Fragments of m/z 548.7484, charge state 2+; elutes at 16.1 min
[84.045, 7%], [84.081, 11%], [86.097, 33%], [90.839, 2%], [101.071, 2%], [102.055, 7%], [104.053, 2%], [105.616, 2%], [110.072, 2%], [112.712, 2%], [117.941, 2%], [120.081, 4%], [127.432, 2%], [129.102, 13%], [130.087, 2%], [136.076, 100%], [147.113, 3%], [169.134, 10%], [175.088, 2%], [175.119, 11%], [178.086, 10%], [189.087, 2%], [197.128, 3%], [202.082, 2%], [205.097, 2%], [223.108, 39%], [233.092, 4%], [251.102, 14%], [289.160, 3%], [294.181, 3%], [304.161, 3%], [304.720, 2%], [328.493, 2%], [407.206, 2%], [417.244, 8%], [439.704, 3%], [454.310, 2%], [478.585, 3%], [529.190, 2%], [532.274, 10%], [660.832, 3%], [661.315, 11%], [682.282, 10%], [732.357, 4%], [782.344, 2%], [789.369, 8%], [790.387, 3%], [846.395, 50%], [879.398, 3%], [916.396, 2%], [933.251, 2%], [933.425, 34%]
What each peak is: 84.045 [immonium E-H2O] | 86.097 [immonium L/I] | 102.055 [immonium E] | 136.076 [immonium Y] | 175.119 [y1] | 202.082 [internal-SGG] | 223.108 [a2] | 233.092 [b2-H2O] | 251.102 [b2] | 304.161 [y2] | 417.244 [y3] | 532.274 [y4] | 661.315 [y5] | 732.357 [y6] | 789.369 [y7] | 846.395 [y8] | 916.396 [y9-NH3] | 933.425 [y9]
First choice: YSGGAEDLER
Conf.: 0.99
Calculated mass: 1095.4833 Da
Matched intensity: 74%
From protein: RNA-binding motif protein, X-linked 2 (RBMX2, Q9Y388)
Organism: Homo sapiens
Residues whose order the peaks leave open: none

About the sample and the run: Sample: Homo sapiens. Conditions of this sample: run type: fraction series; strain: MHCC97H; material: cells; health: hepatocellular carcinoma; method: Q Exactive, data-dependent LC-MS/MS; fraction: fraction 13. Fragmentation | HCD.